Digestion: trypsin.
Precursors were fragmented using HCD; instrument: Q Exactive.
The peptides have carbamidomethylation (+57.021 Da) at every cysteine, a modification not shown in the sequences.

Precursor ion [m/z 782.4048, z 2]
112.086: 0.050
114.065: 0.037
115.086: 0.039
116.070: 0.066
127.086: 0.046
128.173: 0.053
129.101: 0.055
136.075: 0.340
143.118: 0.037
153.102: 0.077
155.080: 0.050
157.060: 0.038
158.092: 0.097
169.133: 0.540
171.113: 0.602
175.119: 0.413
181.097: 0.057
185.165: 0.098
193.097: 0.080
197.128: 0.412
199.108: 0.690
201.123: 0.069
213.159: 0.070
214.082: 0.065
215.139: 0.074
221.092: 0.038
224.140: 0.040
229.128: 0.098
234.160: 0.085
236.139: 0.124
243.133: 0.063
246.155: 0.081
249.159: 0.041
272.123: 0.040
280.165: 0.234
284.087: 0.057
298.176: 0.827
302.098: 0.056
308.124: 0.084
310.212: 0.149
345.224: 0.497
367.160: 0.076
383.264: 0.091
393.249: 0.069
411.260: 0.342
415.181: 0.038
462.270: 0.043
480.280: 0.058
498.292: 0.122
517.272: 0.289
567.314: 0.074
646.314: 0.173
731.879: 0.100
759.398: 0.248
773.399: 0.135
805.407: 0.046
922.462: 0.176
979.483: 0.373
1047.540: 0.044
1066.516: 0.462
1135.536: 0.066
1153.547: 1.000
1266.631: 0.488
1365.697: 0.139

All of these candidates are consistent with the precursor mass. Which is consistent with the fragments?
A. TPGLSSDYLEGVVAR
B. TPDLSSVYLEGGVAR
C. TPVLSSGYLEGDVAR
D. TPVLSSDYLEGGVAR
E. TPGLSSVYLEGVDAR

Candidate C.

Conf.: very high, 99%
Peak assignments: 112.086 -> immonium R-NH3 | 136.075 -> immonium Y | 158.092 -> y1-NH3 | 169.133 -> int PV-CO | 171.113 -> a2 | 175.119 -> y1 | 181.097 -> b2-H2O | 185.165 -> int VL-CO | 193.097 -> int GY-CO | 197.128 -> int PV | 199.108 -> b2 | 201.123 -> int LS | 213.159 -> int VL | 215.139 -> int LE-CO | 221.092 -> int GY | 229.128 -> y2-NH3 | 243.133 -> int LE | 246.155 -> y2 | 272.123 -> int GDV | 280.165 -> b3-H2O | 284.087 -> int EGD-H2O | 298.176 -> b3 | 302.098 -> int EGD | 308.124 -> int SGY | 310.212 -> int PVL | 345.224 -> y3 | 383.264 -> a4 | 393.249 -> b4-H2O | 411.260 -> b4 | 415.181 -> int LEGD | 480.280 -> b5-H2O | 498.292 -> b5 | 517.272 -> y5 | 567.314 -> b6-H2O | 646.314 -> y6 | 731.879 -> y14++ | 759.398 -> y7 | 773.399 -> precursor-H2O++ | 805.407 -> b8 | 922.462 -> y8 | 979.483 -> y9 | 1047.540 -> b10 | 1066.516 -> y10 | 1135.536 -> y11-H2O | 1153.547 -> y11 | 1266.631 -> y12 | 1365.697 -> y13